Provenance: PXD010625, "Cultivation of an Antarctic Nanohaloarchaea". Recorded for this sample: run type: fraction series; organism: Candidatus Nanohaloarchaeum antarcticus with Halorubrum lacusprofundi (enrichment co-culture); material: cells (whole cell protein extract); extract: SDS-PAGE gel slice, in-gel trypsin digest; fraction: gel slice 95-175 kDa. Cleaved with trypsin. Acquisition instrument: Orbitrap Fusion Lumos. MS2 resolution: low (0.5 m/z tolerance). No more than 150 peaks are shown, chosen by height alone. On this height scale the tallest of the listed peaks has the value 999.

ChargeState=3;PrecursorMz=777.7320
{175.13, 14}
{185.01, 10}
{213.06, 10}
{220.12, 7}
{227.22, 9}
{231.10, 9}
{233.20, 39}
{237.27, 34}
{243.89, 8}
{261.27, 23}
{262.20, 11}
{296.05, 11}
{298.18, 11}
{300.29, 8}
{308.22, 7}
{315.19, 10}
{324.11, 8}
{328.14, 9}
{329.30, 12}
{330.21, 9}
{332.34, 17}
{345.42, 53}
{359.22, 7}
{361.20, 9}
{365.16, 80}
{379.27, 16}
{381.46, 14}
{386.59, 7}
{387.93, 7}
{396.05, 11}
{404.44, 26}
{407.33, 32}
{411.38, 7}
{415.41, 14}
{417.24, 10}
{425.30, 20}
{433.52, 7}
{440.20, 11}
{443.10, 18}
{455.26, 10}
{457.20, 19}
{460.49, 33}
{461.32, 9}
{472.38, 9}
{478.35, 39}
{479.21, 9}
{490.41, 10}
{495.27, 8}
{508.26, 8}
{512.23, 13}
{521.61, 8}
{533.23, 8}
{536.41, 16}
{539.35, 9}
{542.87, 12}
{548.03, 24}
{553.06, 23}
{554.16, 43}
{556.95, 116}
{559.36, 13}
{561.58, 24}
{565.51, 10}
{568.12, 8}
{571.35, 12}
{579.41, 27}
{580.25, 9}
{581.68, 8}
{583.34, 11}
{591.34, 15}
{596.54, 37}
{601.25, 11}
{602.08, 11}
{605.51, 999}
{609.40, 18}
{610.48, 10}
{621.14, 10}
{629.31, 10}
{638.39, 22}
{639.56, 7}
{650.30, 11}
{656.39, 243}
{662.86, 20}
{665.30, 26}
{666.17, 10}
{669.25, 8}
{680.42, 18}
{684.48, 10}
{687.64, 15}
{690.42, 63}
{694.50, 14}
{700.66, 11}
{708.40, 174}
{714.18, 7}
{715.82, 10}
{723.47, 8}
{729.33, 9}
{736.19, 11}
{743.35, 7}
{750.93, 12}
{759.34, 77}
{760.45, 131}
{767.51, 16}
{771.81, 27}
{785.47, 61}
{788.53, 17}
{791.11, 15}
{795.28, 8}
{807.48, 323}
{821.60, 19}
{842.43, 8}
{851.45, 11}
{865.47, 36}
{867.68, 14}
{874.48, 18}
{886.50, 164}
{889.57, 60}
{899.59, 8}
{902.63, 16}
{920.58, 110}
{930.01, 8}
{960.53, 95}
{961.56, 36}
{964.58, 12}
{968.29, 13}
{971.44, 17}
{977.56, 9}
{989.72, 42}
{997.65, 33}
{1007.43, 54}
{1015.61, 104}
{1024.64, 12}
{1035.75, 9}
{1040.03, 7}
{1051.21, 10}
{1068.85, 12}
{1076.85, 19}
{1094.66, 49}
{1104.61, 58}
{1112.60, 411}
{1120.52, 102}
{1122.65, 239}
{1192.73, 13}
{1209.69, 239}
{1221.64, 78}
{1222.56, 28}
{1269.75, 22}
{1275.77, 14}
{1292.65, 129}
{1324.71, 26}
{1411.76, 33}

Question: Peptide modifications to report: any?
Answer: No, none.

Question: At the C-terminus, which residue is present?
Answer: Arginine, symbol R.

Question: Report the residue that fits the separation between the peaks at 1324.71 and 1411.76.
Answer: Delta = 87.05; match: serine (S) (residue mass 87.03).

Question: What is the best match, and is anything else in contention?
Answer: VHQITEVLSDPPETEPVDVAR (almost certain)

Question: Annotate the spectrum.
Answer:
m/z 656.39: y6
m/z 785.47: y7 +E
m/z 886.50: y8 +T
m/z 1015.61: y9 +E
m/z 1112.60: y10 +P
m/z 556.95: y10(2+)
m/z 1209.69: y11 +P
m/z 605.51: y11(2+)
m/z 1324.71: y12 +D
m/z 662.86: y12(2+)
m/z 1411.76: y13 +S
m/z 237.27: b2 +VH
m/z 365.16: b3 +Q
m/z 478.35: b4 +I
m/z 579.41: b5 +T
m/z 708.40: b6 +E
m/z 807.48: b7 +V
m/z 404.44: b7(2+)
m/z 920.58: b8 +L
m/z 1122.65: b10 +SD
m/z 638.39: y6-H2O
m/z 596.54: y11-H2O(2+)
m/z 690.42: b6-H2O
m/z 1104.61: b10-H2O
m/z 771.81: parent-H2O(3+)
m/z 479.21: b4 iso1
m/z 580.25: b5 iso1
m/z 639.56: y6-H2O iso1